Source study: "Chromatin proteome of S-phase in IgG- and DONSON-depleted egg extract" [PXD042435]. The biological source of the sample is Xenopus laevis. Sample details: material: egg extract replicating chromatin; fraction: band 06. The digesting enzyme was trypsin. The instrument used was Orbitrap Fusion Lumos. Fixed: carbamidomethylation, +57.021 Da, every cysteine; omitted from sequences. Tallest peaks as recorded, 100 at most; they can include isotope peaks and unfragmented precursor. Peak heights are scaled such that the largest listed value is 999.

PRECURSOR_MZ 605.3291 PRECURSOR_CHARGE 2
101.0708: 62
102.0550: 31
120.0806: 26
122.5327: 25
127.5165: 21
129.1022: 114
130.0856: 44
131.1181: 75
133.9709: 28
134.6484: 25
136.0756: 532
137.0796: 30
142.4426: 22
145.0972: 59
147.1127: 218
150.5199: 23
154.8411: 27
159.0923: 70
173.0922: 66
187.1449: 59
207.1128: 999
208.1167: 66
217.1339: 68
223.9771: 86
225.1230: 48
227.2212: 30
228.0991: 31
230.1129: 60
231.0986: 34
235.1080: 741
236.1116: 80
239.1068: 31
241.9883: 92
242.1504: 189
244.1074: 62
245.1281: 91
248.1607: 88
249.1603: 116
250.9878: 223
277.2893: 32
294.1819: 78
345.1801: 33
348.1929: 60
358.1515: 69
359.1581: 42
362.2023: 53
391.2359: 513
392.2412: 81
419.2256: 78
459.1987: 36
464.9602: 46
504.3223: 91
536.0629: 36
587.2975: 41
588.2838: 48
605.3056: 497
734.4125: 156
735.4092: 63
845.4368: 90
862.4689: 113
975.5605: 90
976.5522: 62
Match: AYIQTELPFK, high, 99%
Bonds covered: 7 of 9
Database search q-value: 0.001
Observed mass: 1208.644 Da
Order not shown by the fragments: A1-Y2, T5-E6
Peak assignments:
101.0708	Imm-Q
102.0550	Imm-E
120.0806	Imm-F
129.1022	y1-H2O
130.0856	y1-NH3
136.0756	Imm-Y
137.0796	Imm-Y isotope
147.1127	y1
207.1128	a2
208.1167	a2 isotope
217.1339	PF-CO internal
230.1129	QT internal
231.0986	TE internal
235.1080	b2
236.1116	b2 isotope
242.1504	IQ internal
245.1281	PF internal
294.1819	y2
348.1929	b3
359.1581	QTE internal
391.2359	y3
392.2412	y3 isotope
504.3223	y4
734.4125	y6
735.4092	y6 isotope
845.4368	y7-NH3
862.4689	y7
975.5605	y8